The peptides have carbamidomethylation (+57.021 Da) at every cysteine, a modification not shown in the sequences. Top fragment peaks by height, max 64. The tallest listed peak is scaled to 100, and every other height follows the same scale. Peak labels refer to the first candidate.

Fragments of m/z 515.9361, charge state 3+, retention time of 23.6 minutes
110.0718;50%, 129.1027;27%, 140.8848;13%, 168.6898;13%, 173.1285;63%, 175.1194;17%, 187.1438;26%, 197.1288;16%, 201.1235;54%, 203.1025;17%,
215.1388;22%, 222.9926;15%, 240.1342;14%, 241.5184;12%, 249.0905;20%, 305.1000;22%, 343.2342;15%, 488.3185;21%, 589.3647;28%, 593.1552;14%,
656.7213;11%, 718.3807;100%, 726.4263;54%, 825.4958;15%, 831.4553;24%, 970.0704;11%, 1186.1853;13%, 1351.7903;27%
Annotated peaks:
- 175.1194: y(1) +R
- 488.3185: y(4) +LVT
- 589.3647: y(5) +T
- 726.4263: y(6) +H
- 825.4958: y(7) +V
- 215.1388: b(2) +LT
- 197.1288: b(2)-H2O
- 187.1438: a(2)
- 110.0718: Imm-H
Proposed peptide: LTM(+15.99)TEEVHTLVTR
Probability: 99%
Elemental formula: C65H112N18O23S
Monoisotopic mass: 1544.7868 Da
Error: -0.2 ppm
Share of listed intensity explained: 34%
Backbone bonds with an ion: 6 of 12
From protein: DEAD/DEAH box helicase (SMACR_01134, A0A8S8ZM46)
Organism: Sordaria macrospora

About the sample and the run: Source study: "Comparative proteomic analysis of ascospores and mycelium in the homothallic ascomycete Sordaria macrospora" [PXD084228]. Biological source: Sordaria macrospora. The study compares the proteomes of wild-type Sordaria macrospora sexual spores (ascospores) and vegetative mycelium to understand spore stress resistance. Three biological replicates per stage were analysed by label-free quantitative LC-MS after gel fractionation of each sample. Recorded for this sample: genotype: wild type; medium: SWG medium. Digestion was done with trypsin. Measured on Q Exactive HF (HCD).